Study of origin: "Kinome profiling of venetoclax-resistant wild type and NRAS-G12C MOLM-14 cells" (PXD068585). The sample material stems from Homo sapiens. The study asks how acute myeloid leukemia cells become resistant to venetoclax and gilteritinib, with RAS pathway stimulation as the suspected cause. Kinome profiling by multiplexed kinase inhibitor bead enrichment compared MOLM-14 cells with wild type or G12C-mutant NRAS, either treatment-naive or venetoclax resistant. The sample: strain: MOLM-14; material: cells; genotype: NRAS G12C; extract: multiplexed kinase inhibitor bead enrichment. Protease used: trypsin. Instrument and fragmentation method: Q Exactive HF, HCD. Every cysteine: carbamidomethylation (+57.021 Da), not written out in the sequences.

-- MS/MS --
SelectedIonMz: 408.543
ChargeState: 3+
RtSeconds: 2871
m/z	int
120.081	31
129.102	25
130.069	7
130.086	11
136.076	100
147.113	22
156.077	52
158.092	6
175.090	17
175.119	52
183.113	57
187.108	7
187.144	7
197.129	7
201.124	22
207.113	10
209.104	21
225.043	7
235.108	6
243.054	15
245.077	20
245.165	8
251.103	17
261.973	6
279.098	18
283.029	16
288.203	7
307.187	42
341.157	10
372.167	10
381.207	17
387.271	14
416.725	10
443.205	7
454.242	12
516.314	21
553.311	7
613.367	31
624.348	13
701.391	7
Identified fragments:
  136.076 immonium Y
  156.077 y1
  201.124 a2
  341.157 y3
  372.167 YAH internal
  381.207 y7++
  416.725 y8++
  443.205 YAHA internal
  454.242 y4
  553.311 y5
  624.348 y6
Likeliest peptide: EVYAHAVLGQH (confidence 0.99)
Chemical formula: C55H82N16O16
Explained intensity: 33%
Protein: Wee1-like protein kinase (WEE1, P30291)
Protein's organism: Homo sapiens
Measured neutral mass: 1222.607 Da
Stretches of unproven order: E1-Y3, G9-Q10